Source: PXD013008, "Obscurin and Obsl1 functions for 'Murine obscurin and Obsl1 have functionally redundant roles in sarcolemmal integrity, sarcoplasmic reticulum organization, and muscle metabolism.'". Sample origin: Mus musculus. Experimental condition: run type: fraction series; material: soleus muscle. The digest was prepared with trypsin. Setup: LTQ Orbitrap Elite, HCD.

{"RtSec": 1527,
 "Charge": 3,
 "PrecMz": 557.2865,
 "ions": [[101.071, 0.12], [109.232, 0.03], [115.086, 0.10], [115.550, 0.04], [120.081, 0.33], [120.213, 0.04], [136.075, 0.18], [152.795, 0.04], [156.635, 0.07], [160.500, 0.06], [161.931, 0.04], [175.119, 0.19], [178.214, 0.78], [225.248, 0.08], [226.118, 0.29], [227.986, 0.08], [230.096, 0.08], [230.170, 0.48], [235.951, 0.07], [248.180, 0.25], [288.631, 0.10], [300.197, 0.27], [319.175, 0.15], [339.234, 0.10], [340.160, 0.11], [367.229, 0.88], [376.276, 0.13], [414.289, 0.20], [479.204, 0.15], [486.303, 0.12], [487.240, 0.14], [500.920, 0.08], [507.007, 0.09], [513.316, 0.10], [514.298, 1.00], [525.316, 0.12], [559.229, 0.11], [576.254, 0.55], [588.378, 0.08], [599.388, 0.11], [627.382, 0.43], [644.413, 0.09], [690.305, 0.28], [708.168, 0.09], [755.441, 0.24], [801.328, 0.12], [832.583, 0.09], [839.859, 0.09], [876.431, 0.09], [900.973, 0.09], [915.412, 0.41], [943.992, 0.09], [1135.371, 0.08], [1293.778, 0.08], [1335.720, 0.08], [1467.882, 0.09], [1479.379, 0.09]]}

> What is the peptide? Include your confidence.
[TMT6plex]-HFIQPQNPC[Carbamidomethyl]GSR
Probability correct: 99%

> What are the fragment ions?
ion	m/z
Q immonium	101.071
F immonium	120.081
y1	175.119
internal-QP	226.118
cleaved tag	230.170
y5++	288.631
y3	319.175
a1	339.234
internal-PQN	340.160
b1	367.229
y4	479.204
a2	486.303
b2	514.298
y5-NH3	559.229
y5	576.254
a3	599.388
b3	627.382
y6	690.305
b4	755.441
y7-NH3	801.328
y8	915.412

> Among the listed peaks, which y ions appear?
y1, y3, y4, y5, y6 and y8.

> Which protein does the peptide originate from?
Myotilin (Myot, Q9JIF9), residues 9 to 20.

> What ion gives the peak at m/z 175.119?
Ion: y1. m/z: 175.119. Corresponds to the last residue (R), charge 1+.

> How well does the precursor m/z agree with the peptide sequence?
Referenced to the computed m/z of 557.2859, the error is +1.1 ppm.